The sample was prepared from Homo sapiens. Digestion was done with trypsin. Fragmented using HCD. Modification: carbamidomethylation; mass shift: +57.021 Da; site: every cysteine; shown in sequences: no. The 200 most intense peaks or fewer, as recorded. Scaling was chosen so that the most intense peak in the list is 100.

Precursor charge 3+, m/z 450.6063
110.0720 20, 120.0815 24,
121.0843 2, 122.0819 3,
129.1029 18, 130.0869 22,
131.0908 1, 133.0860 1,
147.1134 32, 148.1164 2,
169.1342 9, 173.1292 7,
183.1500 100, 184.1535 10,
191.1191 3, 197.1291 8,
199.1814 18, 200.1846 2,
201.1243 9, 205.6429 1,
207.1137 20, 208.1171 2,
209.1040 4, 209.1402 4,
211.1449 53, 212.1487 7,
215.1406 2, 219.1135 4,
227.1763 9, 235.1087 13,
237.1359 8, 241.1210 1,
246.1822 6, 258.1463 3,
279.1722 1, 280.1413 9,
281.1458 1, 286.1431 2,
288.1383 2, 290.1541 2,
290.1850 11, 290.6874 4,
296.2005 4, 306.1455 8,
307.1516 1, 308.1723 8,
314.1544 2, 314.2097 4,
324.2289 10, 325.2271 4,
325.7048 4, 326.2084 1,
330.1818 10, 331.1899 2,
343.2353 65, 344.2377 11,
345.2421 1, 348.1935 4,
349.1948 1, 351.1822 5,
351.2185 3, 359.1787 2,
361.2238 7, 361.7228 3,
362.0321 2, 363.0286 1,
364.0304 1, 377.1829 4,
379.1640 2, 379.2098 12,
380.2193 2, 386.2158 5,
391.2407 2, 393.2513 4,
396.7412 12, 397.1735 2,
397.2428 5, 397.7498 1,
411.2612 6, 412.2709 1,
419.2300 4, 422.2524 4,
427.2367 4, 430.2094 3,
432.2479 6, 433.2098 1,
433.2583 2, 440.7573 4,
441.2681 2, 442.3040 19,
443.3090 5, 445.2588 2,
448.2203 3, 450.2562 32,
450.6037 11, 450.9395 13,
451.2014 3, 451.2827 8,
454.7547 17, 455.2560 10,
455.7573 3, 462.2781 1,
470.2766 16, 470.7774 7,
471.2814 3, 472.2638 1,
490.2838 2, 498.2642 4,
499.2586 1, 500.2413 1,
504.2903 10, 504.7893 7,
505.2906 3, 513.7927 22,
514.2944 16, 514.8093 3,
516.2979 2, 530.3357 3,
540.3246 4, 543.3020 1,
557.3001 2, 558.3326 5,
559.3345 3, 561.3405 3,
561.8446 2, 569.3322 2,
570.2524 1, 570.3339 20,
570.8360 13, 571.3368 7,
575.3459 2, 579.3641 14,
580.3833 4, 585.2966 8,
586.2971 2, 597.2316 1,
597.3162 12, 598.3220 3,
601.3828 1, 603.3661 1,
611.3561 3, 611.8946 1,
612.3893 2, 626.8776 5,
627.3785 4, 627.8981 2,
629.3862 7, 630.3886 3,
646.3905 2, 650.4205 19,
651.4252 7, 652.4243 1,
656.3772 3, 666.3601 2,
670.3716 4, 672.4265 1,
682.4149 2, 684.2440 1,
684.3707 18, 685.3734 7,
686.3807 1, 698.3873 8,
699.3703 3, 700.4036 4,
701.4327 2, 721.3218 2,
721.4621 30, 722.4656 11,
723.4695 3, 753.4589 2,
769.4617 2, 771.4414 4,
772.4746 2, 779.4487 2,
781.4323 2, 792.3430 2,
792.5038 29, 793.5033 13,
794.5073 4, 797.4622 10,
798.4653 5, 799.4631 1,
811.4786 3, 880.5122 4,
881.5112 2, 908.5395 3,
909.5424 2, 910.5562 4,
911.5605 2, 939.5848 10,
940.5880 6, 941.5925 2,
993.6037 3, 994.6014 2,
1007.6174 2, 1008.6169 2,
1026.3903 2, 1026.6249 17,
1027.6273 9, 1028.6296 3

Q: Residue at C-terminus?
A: K (lysine).

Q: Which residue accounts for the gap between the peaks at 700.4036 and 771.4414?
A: The residue matching the gap of 71.0378 is alanine (A), residue mass 71.0371.

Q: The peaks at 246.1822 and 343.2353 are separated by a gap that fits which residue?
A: That is a gap of 97.0531, so it matches proline (P) (residue mass 97.0528).

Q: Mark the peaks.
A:
  147.11 y1 +K
  246.18 y2 +V
  343.24 y3 +P
  442.30 y4 +V
  579.36 y5 +H
  290.19 y5++
  325.70 y6++ +A
  361.22 y7++ +A
  396.74 y8++ +A
  470.28 y9++ +F
  513.79 y10++ +S
  570.33 y11++ +L
  626.88 y12++ +L
  211.14 b2 +PL
  324.23 b3 +L
  411.26 b4 +S
  558.33 b5 +F
  700.40 b7 +AA
  771.44 b8 +A
  454.75 b9++ +H
  504.29 b10++ +V
  129.10 y1-H2O
  130.09 y1-NH3
  325.23 y3-H2O
  393.25 b4-H2O
  540.32 b5-H2O
  611.36 b6-H2O
  183.15 a2
  530.34 a5
  450.60 parent+++
  169.13 int VP-CO
  173.13 int LS-CO
  191.12 int FA-CO
  197.13 int VP
  199.18 int LL-CO
  201.12 int LS
  207.11 int SF-CO
  209.10 int AH
  209.14 int HV-CO
  219.11 int FA
  227.18 int LL
  235.11 int SF
  237.14 int HV
  280.14 int AAH
  296.20 int VPV
  306.15 int SFA
  308.17 int AHV
  314.21 int LLS
  330.18 int LSF-H2O
  348.19 int LSF
  377.18 int SFAA
  379.21 int AAHV
  419.23 int LSFA
  433.26 int HVPV
  110.07 Imm-H
  120.08 Imm-F
  121.08 Imm-F isotope
  131.09 y1-NH3 isotope
  148.12 y1 isotope
  184.15 a2 isotope
  200.18 int LL-CO isotope
  208.12 int SF-CO isotope
  212.15 b2 isotope
  281.15 int AAH isotope
  290.69 y5++ isotope
  307.15 int SFA isotope
  326.21 y6++ isotope
  344.24 y3 isotope
  345.24 y3 2nd isotope
  349.19 int LSF isotope
  361.72 y7++ isotope
  397.24 y8++ isotope
  443.31 y4 isotope
  450.94 parent+++ isotope
  455.26 b9++ isotope
  455.76 b9++ 2nd isotope
  470.78 y9++ isotope
  471.28 y9++ 2nd isotope
  504.79 b10++ isotope
  505.29 b10++ 2nd isotope
  514.29 y10++ isotope
  559.33 b5 isotope
  570.84 y11++ isotope
  571.34 y11++ 2nd isotope
  627.38 y12++ isotope

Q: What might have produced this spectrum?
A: PLLSFAAAHVPVK
Estimated probability: 99%

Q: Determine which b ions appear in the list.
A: b2, b3, b4, b5, b7, b8, b9 and b10.

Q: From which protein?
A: Ectonucleoside triphosphate diphosphohydrolase 7 (ENTPD7, Q9NQZ7), residues 150 to 162.

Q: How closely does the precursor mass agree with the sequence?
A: The deviation from the calculated m/z of 450.6028 is +7.7 ppm.

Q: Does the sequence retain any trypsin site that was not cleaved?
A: Missed sites: 0.